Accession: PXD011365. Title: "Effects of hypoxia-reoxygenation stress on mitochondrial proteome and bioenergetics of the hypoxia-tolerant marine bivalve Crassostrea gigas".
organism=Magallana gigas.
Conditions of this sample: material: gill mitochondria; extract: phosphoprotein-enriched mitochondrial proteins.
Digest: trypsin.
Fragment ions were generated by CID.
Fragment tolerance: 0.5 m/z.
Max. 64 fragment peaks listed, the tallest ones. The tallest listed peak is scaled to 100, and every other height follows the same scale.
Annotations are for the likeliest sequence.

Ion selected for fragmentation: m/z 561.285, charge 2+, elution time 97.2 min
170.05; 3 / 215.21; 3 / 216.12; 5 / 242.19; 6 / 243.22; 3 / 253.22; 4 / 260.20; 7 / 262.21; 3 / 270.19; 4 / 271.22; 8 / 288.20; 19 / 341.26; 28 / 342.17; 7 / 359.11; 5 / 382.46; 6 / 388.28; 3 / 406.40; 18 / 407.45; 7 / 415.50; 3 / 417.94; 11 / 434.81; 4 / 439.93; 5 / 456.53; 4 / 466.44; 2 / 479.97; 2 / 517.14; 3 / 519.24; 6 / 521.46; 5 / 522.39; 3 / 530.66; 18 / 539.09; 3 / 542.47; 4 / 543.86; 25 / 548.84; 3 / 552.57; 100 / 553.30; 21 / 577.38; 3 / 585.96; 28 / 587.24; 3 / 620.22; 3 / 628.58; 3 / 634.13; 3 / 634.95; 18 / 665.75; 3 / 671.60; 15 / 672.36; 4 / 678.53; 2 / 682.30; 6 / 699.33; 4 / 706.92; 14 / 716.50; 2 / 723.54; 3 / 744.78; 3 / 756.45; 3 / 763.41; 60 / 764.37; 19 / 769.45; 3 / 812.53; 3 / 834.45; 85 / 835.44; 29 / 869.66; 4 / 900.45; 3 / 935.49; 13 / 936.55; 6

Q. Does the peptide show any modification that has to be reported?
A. Modifications to report: none.

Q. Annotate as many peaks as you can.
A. y2 +DK at 262.21; y4 +GS at 406.40; y5 +L at 519.24; y7 +PF at 763.41; y8 +A at 834.45; y8++ at 417.94; y9 +T at 935.49; b2 +WT at 288.20; b3 +A at 359.11; b6 +PFL at 716.50; y4-H2O at 388.28; b2-H2O at 270.19; b3-H2O at 341.26; precursor-H2O++ at 552.57; y4 M+1 at 407.45; y7 M+1 at 764.37; y8 M+1 at 835.44; y9 M+1 at 936.55

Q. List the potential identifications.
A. WTAPFLGSDK
Assignment confidence: secure

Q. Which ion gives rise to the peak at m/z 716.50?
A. Peak at m/z 716.50, assigned b6: the first 6 residues (WTAPFL), charge 1+.